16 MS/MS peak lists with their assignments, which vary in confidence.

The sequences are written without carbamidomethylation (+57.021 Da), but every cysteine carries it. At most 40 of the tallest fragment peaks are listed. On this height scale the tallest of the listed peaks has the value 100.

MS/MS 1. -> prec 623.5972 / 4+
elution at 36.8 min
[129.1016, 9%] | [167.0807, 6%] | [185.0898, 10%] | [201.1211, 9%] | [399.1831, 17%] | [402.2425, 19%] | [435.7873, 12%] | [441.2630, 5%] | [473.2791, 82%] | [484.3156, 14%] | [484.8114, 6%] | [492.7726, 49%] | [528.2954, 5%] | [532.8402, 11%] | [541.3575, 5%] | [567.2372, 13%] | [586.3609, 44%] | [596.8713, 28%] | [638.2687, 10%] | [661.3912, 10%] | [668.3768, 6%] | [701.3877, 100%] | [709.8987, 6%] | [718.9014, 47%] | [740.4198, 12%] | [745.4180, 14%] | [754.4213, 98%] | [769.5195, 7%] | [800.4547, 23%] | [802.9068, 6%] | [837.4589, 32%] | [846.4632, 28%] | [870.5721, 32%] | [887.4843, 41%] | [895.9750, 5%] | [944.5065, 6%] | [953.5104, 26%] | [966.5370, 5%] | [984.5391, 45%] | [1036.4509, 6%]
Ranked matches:
- SKKKILATPPQEDAPSVDIANIR - probable, 90%
Chemical formula: C109H187N31O35; Bonds covered: 14 of 22; From protein: Transketolase (TKT, P29401); Species: Homo sapiens
What each peak is: 167.0807 = PS-H2O internal, 185.0898 = PS internal, 399.1831 = PSVD internal, 402.2425 = y3, 435.7873 = b8++, 441.2630 = b12+++, 473.2791 = y4, 484.3156 = b9++, 492.7726 = y9++, 528.2954 = y10++, 532.8402 = b10++, 567.2372 = PPQED internal, 586.3609 = y5, 596.8713 = b11++, 638.2687 = PPQEDA internal, 661.3912 = b12++, 701.3877 = y6, 709.8987 = b13-H2O++, 718.9014 = b13++, 745.4180 = b14-H2O++, 754.4213 = b14++, 769.5195 = b7, 800.4547 = y7, 837.4589 = b16-H2O++, 846.4632 = b16++, 870.5721 = b8, 887.4843 = y8, 944.5065 = b18-H2O++, 953.5104 = b18++, 966.5370 = y9-H2O, 984.5391 = y9

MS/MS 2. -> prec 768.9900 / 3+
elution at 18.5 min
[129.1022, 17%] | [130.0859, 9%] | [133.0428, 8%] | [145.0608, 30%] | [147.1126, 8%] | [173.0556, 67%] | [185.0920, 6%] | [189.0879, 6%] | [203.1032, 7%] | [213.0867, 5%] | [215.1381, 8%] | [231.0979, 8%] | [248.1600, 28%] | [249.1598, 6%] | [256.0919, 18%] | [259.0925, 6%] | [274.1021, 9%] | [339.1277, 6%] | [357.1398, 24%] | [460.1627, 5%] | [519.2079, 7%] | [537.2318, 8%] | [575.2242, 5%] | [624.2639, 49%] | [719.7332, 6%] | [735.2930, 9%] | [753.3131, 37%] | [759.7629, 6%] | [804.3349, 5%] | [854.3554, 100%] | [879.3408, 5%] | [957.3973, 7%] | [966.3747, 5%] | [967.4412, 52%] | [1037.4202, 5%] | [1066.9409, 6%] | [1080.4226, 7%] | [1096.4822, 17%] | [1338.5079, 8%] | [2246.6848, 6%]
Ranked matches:
- (+43.01)-ETTCSKESNEELTESCETK - confident, 99%
Chemical formula: C88H145N25O43S2; Bonds covered: 13 of 18; From protein: Kininogen-1 (KNG1, P01042); Species: Homo sapiens
What each peak is: 129.1022 = y1-H2O, 130.0859 = y1-NH3, 133.0428 = Imm-C(cam), 145.0608 = a1, 147.1126 = y1, 173.0556 = b1, 185.0920 = TT-H2O internal, 203.1032 = TT internal, 213.0867 = TE-H2O internal, 215.1381 = LT internal, 231.0979 = TE internal, 248.1600 = y2, 256.0919 = b2-H2O, 259.0925 = EE internal, 274.1021 = b2, 357.1398 = b3-H2O, 460.1627 = ESNE internal, 537.2318 = y4, 624.2639 = y5, 735.2930 = y6-H2O, 753.3131 = y6, 854.3554 = y7, 879.3408 = b7, 957.3973 = y16-NH3++, 966.3747 = b8, 967.4412 = y8, 1066.9409 = y18++, 1080.4226 = b9, 1096.4822 = y9, 1338.5079 = b11

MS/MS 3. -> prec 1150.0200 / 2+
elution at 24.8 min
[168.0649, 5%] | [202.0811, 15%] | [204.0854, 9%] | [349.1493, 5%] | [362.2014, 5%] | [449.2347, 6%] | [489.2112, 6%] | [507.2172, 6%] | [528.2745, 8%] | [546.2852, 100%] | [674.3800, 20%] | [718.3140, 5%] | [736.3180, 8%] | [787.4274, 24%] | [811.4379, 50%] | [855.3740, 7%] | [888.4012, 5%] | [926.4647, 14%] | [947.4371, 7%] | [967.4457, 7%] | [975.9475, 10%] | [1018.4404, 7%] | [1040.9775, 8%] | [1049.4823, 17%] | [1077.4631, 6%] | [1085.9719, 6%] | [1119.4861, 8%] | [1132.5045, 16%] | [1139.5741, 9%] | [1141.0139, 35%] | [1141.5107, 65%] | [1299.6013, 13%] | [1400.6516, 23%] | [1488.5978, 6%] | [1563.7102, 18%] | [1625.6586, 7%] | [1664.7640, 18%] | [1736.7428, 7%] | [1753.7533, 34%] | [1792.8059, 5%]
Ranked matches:
- SNFGTQTYTCNVDHKPSNTK - confident, 99%
Chemical formula: C96H147N29O35S; Bonds covered: 15 of 19; From protein: Immunoglobulin heavy constant gamma 2 (IGHG2, P01859); Species: Homo sapiens
What each peak is: 202.0811 = b2, 349.1493 = b3, 362.2014 = y3, 449.2347 = y4, 489.2112 = b5-H2O, 507.2172 = b5, 528.2745 = y5-H2O, 546.2852 = y5, 674.3800 = y6, 718.3140 = b7-H2O, 736.3180 = b7, 811.4379 = y7, 888.4012 = y15-NH3++, 926.4647 = y8, 947.4371 = y16++, 975.9475 = y17++, 1040.9775 = y18-NH3++, 1049.4823 = y18++, 1139.5741 = y10, 1141.0139 = parent-H2O++, 1141.5107 = parent-NH3++, 1299.6013 = y11, 1400.6516 = y12, 1488.5978 = b13, 1563.7102 = y13, 1625.6586 = b14, 1664.7640 = y14, 1753.7533 = b15, 1792.8059 = y15

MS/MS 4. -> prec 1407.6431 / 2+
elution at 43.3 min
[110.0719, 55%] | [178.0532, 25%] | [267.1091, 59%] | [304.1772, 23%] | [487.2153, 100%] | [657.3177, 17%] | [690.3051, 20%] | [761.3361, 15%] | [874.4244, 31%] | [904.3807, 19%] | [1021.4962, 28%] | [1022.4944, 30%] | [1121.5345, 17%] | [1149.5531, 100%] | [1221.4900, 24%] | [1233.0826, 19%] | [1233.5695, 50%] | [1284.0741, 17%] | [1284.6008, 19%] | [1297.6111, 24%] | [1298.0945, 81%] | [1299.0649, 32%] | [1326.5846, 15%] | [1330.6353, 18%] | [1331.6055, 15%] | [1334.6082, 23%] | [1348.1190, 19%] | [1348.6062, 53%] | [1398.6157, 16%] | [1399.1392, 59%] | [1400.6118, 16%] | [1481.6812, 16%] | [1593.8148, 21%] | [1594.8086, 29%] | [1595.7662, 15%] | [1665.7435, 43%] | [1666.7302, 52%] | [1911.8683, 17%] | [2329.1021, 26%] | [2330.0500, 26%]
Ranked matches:
- FRCPEALFQPSFLGMESCGIHETT - confident, 99%
Chemical formula: C123H184N32O38S3; Bonds covered: 12 of 23
What each peak is: 110.0719 = Imm-H, 267.1091 = HE internal, 304.1772 = b2, 487.2153 = y4, 657.3177 = y6, 690.3051 = b5, 761.3361 = b6, 874.4244 = b7, 904.3807 = y8, 1021.4962 = b8, 1022.4944 = b8 isotope, 1149.5531 = b9, 1221.4900 = y11, 1233.0826 = b21++, 1348.1190 = b23++, 1398.6157 = parent-H2O++, 1399.1392 = parent-NH3++, 1593.8148 = b13, 1594.8086 = b13 isotope, 1665.7435 = y15

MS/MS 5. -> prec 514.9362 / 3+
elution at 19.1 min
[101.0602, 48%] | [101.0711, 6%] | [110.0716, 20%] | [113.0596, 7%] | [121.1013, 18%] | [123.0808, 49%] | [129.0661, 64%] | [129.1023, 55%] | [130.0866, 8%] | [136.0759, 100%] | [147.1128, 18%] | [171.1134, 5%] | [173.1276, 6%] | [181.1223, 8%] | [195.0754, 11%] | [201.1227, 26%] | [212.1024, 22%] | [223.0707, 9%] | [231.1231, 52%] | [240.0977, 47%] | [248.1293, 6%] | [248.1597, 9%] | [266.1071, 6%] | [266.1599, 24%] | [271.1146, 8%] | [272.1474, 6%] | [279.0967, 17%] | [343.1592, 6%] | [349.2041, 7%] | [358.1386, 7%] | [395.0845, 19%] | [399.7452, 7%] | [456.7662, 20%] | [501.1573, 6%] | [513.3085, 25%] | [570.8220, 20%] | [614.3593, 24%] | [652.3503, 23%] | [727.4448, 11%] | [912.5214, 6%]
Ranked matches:
- (-17.03)-QQYDLNALHKTTK - confident, 99%
Chemical formula: C68H107N19O22; Bonds covered: 10 of 12; From protein: Semenogelin-1 (SEMG1, P04279); Species: Homo sapiens
What each peak is: 101.0711 = Imm-Q, 110.0716 = Imm-H, 129.1023 = y1-H2O, 130.0866 = y1-NH3, 136.0759 = Imm-Y, 147.1128 = y1, 212.1024 = a2, 223.0707 = b2-NH3, 240.0977 = b2, 248.1597 = y2, 266.1599 = HK internal, 279.0967 = YD internal, 343.1592 = DLN internal, 349.2041 = y3, 399.7452 = y7++, 456.7662 = y8++, 501.1573 = b4-NH3, 513.3085 = y9++, 570.8220 = y10++, 614.3593 = y5, 652.3503 = y11++, 727.4448 = y6, 912.5214 = y8

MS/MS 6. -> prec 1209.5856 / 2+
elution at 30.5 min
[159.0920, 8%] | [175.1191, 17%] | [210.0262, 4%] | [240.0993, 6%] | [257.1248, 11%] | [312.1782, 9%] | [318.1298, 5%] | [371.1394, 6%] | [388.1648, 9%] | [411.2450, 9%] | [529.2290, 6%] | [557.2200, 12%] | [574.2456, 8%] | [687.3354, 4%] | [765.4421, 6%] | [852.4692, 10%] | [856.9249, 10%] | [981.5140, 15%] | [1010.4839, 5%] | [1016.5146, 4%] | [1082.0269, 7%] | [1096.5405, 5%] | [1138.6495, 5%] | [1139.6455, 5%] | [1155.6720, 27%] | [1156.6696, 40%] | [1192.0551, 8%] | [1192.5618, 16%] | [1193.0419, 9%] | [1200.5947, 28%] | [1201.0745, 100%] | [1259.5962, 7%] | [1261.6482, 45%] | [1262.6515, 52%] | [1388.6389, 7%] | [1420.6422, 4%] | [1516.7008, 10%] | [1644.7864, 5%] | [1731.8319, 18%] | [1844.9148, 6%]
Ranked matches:
- QQMWISKQEYDESGPSIVHR - confident, 99%
Chemical formula: C105H160N30O34S; Bonds covered: 15 of 19
What each peak is: 159.0920 = Imm-W, 175.1191 = y1, 240.0993 = b2-NH3, 257.1248 = b2, 312.1782 = y2, 318.1298 = MW internal, 371.1394 = b3-NH3, 388.1648 = b3, 411.2450 = y3, 557.2200 = b4-NH3, 574.2456 = b4, 687.3354 = b5, 765.4421 = y7, 852.4692 = y8, 981.5140 = y9, 1096.5405 = y10, 1201.0745 = parent-NH3++, 1259.5962 = y11, 1388.6389 = y12, 1516.7008 = y13, 1644.7864 = y14, 1731.8319 = y15, 1844.9148 = y16

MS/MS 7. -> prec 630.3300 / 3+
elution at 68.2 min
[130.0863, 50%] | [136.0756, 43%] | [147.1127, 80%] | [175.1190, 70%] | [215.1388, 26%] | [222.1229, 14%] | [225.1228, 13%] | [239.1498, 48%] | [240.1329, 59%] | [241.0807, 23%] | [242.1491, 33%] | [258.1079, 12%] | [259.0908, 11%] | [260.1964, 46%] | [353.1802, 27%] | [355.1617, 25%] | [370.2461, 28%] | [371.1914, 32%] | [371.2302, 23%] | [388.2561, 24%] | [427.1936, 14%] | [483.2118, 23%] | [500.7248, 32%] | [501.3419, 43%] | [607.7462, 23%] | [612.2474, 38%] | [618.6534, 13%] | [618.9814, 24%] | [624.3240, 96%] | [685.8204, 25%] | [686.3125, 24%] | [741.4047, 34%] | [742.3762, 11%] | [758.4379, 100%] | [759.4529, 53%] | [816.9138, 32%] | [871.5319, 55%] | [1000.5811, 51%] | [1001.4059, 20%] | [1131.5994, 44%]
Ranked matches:
- QKDEEKMEIQEIQLK - confident, 99%
Chemical formula: C80H137N21O29S; Bonds covered: 9 of 14; From protein: Tropomyosin alpha-1 chain (TPM1, P09493); Species: Homo sapiens
What each peak is: 130.0863 = y1-NH3, 147.1127 = y1, 239.1498 = b2-H2O, 240.1329 = b2-NH3, 241.0807 = EE-H2O internal, 242.1491 = IQ internal, 258.1079 = QE internal, 259.0908 = EE internal, 260.1964 = y2, 353.1802 = EIQ-H2O internal, 355.1617 = b3-NH3, 370.2461 = y3-H2O, 371.1914 = EIQ internal, 371.2302 = y3-NH3, 388.2561 = y3, 483.2118 = b4-H2O, 500.7248 = b8-H2O++, 501.3419 = y4, 624.3240 = parent-H2O+++, 685.8204 = b11-H2O++, 686.3125 = b11-NH3++, 741.4047 = y6-NH3, 758.4379 = y6, 816.9138 = y13++, 871.5319 = y7, 1000.5811 = y8, 1001.4059 = b8-NH3, 1131.5994 = y9

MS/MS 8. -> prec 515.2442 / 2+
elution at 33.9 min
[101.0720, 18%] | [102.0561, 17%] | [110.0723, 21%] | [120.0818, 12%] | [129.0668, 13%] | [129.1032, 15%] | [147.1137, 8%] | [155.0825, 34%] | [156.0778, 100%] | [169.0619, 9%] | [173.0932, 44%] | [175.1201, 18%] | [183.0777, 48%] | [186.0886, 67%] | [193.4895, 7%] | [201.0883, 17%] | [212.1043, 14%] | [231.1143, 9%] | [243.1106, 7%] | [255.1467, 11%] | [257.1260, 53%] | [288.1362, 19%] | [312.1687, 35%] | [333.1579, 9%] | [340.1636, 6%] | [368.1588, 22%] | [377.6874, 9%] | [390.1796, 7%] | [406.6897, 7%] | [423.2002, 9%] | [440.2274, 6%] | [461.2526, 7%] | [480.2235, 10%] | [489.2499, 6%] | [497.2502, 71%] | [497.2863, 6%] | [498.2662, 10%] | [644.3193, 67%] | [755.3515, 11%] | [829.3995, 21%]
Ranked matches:
- EAGQFGQGVH - confident, 99%
Chemical formula: C44H64N14O15; Bonds covered: 7 of 9; From protein: Suprabasin (SBSN, Q6UWP8); Species: Homo sapiens
What each peak is: 101.0720 = Imm-Q, 102.0561 = a1, 110.0723 = Imm-H, 120.0818 = Imm-F, 129.0668 = AG internal, 156.0778 = y1, 173.0932 = a2, 183.0777 = b2-H2O, 186.0886 = GQ internal, 201.0883 = b2, 243.1106 = GQG internal, 255.1467 = y2, 257.1260 = AGQ internal, 312.1687 = y3, 333.1579 = GQF internal, 368.1588 = b4-H2O, 390.1796 = GQFG internal, 406.6897 = y8-NH3++, 423.2002 = y4-NH3, 440.2274 = y4, 480.2235 = y5-NH3, 497.2502 = y5, 644.3193 = y6, 755.3515 = y7-NH3, 829.3995 = y8

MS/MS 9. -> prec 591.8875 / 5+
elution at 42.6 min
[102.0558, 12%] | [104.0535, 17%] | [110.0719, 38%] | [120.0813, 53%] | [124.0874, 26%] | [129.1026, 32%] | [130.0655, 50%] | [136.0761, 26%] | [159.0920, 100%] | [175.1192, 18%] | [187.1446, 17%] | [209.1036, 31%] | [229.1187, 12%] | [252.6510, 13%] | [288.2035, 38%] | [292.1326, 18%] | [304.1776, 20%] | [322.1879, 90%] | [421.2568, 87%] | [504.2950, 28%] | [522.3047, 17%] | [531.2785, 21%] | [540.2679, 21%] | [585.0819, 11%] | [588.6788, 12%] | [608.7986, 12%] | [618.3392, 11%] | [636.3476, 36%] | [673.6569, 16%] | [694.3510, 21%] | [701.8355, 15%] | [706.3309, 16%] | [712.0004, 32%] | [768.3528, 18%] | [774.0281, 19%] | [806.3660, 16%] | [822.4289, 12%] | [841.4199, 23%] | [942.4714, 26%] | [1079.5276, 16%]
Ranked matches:
- HGIITNWDDMEKIWHHTFYNELR - confident, 99%
Chemical formula: C135H191N37O37S; Bonds covered: 13 of 22
What each peak is: 102.0558 = Imm-E, 104.0535 = Imm-M, 110.0719 = Imm-H, 120.0813 = Imm-F, 136.0761 = Imm-Y, 159.0920 = Imm-W, 175.1192 = y1, 252.6510 = b5-H2O++, 288.2035 = y2, 421.2568 = b4, 504.2950 = b5-H2O, 522.3047 = b5, 540.2679 = y8++, 608.7986 = y9++, 618.3392 = b6-H2O, 636.3476 = b6, 673.6569 = y15+++, 694.3510 = y5, 701.8355 = y10++, 712.0004 = y16+++, 774.0281 = y17+++, 822.4289 = b7, 841.4199 = y6, 942.4714 = y7, 1079.5276 = y8

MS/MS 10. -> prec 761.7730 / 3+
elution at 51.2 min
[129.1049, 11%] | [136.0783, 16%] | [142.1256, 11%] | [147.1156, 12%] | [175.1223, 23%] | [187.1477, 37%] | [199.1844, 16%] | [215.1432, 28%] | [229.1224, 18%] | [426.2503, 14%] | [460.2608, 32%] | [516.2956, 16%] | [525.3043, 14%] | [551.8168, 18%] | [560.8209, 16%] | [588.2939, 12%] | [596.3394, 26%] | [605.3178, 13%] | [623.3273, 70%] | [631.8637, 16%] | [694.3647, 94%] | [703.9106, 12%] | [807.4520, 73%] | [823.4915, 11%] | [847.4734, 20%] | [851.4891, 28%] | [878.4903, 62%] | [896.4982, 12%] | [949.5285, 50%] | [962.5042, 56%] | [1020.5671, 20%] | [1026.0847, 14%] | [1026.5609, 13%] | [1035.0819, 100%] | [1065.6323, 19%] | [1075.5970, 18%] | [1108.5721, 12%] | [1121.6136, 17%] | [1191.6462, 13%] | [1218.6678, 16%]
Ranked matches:
- LNVLRIINEPTAAAIAYGLDR - probable, 90%
Chemical formula: C102H171N29O30; Bonds covered: 10 of 20
What each peak is: 136.0783 = Imm-Y, 175.1223 = y1, 460.2608 = y4, 605.3178 = y5-H2O, 623.3273 = y5, 694.3647 = y6, 807.4520 = y7, 878.4903 = y8, 949.5285 = y9, 1020.5671 = y10, 1121.6136 = y11, 1218.6678 = y12

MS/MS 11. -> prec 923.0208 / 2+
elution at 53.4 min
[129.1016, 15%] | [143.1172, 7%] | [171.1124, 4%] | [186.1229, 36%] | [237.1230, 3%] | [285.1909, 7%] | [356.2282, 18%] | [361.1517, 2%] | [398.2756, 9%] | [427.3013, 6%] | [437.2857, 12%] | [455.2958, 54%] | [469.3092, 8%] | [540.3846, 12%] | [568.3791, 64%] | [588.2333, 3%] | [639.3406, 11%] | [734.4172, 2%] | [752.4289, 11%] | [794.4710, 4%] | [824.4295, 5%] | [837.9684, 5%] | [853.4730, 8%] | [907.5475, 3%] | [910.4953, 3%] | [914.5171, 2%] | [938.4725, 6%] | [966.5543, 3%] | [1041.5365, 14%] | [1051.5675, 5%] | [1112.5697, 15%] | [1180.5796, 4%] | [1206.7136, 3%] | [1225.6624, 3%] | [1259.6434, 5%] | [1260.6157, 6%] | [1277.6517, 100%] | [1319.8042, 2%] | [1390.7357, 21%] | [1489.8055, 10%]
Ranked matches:
- AVGKVIPELNGKLTGMAF - confident, 99%
Chemical formula: C84H141N21O23S; Bonds covered: 10 of 17; From protein: Glyceraldehyde-3-phosphate dehydrogenase (GAPDH, P04406); Species: Homo sapiens
What each peak is: 143.1172 = a2, 171.1124 = b2, 186.1229 = GK internal, 237.1230 = y2, 285.1909 = VGK internal, 356.2282 = b4, 361.1517 = TGMA internal, 398.2756 = GKVI internal, 427.3013 = a5, 437.2857 = b5-H2O, 455.2958 = b5, 540.3846 = a6, 568.3791 = b6, 639.3406 = PELNGK internal, 794.4710 = b8, 824.4295 = y8, 837.9684 = y16++, 938.4725 = y9, 1051.5675 = y10, 1206.7136 = b12, 1259.6434 = y12-H2O, 1260.6157 = y12-NH3, 1277.6517 = y12, 1319.8042 = b13, 1390.7357 = y13, 1489.8055 = y14

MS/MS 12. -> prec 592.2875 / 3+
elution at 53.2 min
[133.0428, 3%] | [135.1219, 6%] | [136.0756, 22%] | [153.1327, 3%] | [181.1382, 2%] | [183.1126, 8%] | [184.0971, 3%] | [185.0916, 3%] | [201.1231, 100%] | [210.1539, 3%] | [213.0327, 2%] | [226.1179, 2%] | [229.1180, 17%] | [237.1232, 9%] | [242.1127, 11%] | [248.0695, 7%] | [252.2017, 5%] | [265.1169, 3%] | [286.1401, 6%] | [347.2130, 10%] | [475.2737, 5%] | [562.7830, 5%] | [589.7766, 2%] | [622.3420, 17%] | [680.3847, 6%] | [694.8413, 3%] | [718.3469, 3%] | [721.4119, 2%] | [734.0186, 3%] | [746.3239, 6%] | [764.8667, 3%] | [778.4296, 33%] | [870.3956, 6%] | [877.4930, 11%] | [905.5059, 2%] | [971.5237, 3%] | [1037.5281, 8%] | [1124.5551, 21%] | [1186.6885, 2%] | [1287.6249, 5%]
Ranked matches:
- DLGTTYSCVGVFKN(+0.98)GR - confident, 99%
Chemical formula: C76H119N21O26S; Bonds covered: 11 of 15; From protein: Endoplasmic reticulum chaperone BiP (HSPA5, P11021); Species: Homo sapiens
What each peak is: 133.0428 = Imm-C(cam), 136.0756 = Imm-Y, 201.1231 = a2, 229.1180 = b2, 248.0695 = SC internal, 286.1401 = b3, 475.2737 = y4, 562.7830 = y10++, 622.3420 = y5, 694.8413 = y12++, 721.4119 = y6, 764.8667 = y14-H2O++, 778.4296 = y7, 877.4930 = y8, 1037.5281 = y9, 1124.5551 = y10, 1287.6249 = y11

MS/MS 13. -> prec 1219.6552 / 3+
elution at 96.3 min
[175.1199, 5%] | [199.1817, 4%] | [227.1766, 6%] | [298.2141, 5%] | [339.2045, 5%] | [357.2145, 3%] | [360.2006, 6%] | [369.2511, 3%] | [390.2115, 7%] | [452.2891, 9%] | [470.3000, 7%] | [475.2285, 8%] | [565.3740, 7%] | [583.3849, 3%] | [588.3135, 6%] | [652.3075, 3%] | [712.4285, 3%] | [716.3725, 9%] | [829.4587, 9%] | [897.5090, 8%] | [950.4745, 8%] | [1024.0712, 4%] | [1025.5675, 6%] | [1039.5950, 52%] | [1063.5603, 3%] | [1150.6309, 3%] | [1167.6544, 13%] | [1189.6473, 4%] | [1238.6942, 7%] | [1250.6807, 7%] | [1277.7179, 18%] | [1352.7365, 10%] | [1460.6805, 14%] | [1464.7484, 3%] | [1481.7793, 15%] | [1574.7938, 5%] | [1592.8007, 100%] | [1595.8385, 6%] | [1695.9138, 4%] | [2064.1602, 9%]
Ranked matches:
- SPYFKTIEDLRN(+0.98)KIIAATIENAQPILQIDNAR - likely, 65%
- SPYFKTIEDLRNKIIAATIENAQPILQIDNAR at M+1 - unlikely, 25%
A deamidated peptide is hard to tell from a heavier isotope of the unmodified one.
From protein: Keratin, type I cytoskeletal 16 (KRT16, P08779); Species: Homo sapiens
What each peak is for the first candidate: 175.1199 = y1, 298.2141 = IIA internal, 339.2045 = QPI internal, 357.2145 = N(+0.98)KI internal, 360.2006 = y3, 369.2511 = IIAA internal, 452.2891 = QPIL internal, 470.3000 = N(+0.98)KII internal, 475.2285 = y4, 565.3740 = PILQI internal, 588.3135 = y5, 716.3725 = y6, 829.4587 = y7, 1024.0712 = y19-NH3++, 1039.5950 = y9, 1150.6309 = y10-NH3, 1167.6544 = y10, 1238.6942 = y11, 1352.7365 = y12, 1464.7484 = y13-NH3, 1481.7793 = y13, 1695.9138 = y15, 2064.1602 = y19

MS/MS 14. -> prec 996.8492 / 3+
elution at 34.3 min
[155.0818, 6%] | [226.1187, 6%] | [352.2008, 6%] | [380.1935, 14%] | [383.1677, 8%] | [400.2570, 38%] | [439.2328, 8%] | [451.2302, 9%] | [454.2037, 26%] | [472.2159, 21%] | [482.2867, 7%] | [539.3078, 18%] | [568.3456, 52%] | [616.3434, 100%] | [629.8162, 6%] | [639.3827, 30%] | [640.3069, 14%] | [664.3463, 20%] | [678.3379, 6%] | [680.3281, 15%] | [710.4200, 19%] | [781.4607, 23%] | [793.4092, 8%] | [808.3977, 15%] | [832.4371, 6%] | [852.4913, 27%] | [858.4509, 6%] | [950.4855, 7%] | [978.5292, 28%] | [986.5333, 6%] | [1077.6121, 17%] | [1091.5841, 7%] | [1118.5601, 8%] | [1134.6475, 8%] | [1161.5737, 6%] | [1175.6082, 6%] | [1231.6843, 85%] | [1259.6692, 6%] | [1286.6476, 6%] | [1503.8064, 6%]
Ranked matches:
- GGSAGAAPAPAPAAGGPAGVSGQPGPGAAAAAPAPGVK - probable, 90%
Chemical formula: C129H206N40O42; Bonds covered: 14 of 37; From protein: Transcription initiation factor TFIID subunit 4 (TAF4, O00268); Species: Homo sapiens
What each peak is: 155.0818 = GP internal, 226.1187 = QP internal, 380.1935 = QPGP internal, 383.1677 = b6-H2O, 400.2570 = y4, 439.2328 = PGAAAA internal, 451.2302 = PAAGGP internal, 454.2037 = b7-H2O, 472.2159 = b7, 539.3078 = y13++, 568.3456 = y6, 616.3434 = y15++, 639.3827 = y7, 640.3069 = b9, 710.4200 = y8, 781.4607 = y9, 793.4092 = y19-NH3++, 808.3977 = b11, 852.4913 = y10, 1077.6121 = y13, 1134.6475 = y14, 1161.5737 = b16, 1231.6843 = y15, 1503.8064 = y18

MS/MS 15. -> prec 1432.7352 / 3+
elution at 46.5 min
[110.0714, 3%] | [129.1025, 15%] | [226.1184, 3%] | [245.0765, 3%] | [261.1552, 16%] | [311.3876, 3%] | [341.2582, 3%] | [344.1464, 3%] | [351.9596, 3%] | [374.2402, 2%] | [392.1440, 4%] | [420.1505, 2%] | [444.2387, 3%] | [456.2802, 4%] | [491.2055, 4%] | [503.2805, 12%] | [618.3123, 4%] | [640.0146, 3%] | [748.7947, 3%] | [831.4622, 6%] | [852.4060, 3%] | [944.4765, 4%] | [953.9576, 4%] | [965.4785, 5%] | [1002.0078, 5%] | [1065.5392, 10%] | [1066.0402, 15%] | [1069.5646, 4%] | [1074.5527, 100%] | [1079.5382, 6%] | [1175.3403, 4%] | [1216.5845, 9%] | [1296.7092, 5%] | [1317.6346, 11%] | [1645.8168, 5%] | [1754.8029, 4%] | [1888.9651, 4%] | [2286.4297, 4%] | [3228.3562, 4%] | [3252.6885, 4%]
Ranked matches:
- (+42.01)-WKSVESVPKLVSEYMSKKIKVDEFVTHNLSFDEINK - probable, 90%
Chemical formula: C196H307N47O59S; Bonds covered: 11 of 35; From protein: Alcohol dehydrogenase class-3 (ADH5, P11766); Species: Homo sapiens
What each peak is: 110.0714 = Imm-H, 129.1025 = y1-H2O, 245.0765 = DE internal, 261.1552 = y2, 344.1464 = VDE internal, 374.2402 = y3, 392.1440 = DEF internal, 456.2802 = IKVD internal, 503.2805 = y4, 618.3123 = y5, 852.4060 = y7, 953.9576 = y16++, 965.4785 = y8, 1002.0078 = b17-H2O++, 1065.5392 = y18-H2O++, 1066.0402 = y18-NH3++, 1074.5527 = y18++, 1079.5382 = y9, 1216.5845 = y10, 1317.6346 = y11, 1888.9651 = b32-NH3++

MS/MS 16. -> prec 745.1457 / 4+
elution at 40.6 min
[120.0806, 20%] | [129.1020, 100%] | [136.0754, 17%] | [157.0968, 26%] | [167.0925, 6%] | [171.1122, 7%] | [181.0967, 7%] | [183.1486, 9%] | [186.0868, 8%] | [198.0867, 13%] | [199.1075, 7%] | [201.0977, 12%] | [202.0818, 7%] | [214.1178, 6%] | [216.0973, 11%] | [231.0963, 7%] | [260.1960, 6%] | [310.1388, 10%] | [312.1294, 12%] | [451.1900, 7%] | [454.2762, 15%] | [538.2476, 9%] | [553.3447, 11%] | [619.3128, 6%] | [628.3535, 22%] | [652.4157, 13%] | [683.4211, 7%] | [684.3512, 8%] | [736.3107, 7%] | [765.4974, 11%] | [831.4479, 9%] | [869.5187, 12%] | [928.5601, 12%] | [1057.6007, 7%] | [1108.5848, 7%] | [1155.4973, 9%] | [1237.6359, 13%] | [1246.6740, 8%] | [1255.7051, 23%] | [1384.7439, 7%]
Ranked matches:
- GVGGSQPPDIDKTELVEPTEYLVVHLKG - probable, 90%
Chemical formula: C133H213N33O44; Bonds covered: 11 of 27; From protein: Aminopeptidase N (ANPEP, P15144); Species: Homo sapiens
What each peak is: 129.1020 = a2, 136.0754 = Imm-Y, 157.0968 = b2, 171.1122 = PT-CO internal, 181.0967 = PT-H2O internal, 198.0867 = SQ-H2O internal, 199.1075 = PT internal, 202.0818 = GGS internal, 214.1178 = b3, 216.0973 = SQ internal, 231.0963 = TE internal, 310.1388 = PPD internal, 454.2762 = y4, 538.2476 = PPDID internal, 553.3447 = y5, 628.3535 = y11++, 652.4157 = y6, 765.4974 = y7, 831.4479 = y22+++, 928.5601 = y8, 1057.6007 = y9, 1246.6740 = y22++, 1255.7051 = y11, 1384.7439 = y12

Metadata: The specimen is from Homo sapiens. Fragmentation method: HCD.